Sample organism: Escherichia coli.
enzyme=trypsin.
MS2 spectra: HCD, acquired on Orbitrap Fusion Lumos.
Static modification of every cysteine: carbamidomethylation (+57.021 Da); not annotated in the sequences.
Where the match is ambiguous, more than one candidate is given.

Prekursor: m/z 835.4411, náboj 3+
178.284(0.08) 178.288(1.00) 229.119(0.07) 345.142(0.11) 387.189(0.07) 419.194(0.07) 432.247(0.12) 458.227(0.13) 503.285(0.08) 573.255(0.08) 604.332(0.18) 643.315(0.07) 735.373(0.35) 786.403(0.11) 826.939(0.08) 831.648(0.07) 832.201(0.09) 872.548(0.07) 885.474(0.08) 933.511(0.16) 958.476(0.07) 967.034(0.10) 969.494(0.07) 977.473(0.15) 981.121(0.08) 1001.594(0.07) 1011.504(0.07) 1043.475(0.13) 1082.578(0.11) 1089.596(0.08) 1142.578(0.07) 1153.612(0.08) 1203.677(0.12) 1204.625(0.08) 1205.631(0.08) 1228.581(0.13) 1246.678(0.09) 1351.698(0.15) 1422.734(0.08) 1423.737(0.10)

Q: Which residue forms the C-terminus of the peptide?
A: K = lysine.

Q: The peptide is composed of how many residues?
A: A total of 24 residues.

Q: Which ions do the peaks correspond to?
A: {"y(4)": 432.247, "y(5) +A": 503.285, "y(6) +T": 604.332, "y(7) +M": 735.373, "y(9) +VV": 933.511, "y(10) +K[Formyl]": 1089.596, "y(11) +D": 1204.625, "y(12) +F": 1351.698, "y(13) +A": 1422.734, "b(4)": 345.142, "b(5) +I": 458.227, "b(6) +D": 573.255, "b(10)": 969.494, "b(11) +I": 1082.578, "b(12) +A": 1153.612, "b(15)(2+) +FDK[Formyl]": 786.403, "b(17)(2+) +VV": 885.474, "b(16)-H2O(2+)": 826.939, "internal-ID": 229.119, "internal-TGID": 387.189, "internal-FDK[Formyl]": 419.194, "y(11) 13C": 1205.631, "y(13) 13C": 1423.737}

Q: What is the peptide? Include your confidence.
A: DATGIDPVSLIAFDK[Formyl]VVMTADAVK
Match confidence: 90%

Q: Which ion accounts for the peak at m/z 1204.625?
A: The ion y(11) gives the peak at m/z 1204.625; it corresponds to the last 11 residues (DKVVMTADAVK), charge 1+.

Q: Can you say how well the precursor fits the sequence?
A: A theoretical m/z of 835.4366 puts the error at +5.4 ppm.

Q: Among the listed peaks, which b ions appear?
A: b4, b5, b6, b10, b11, b12, b15 and b17.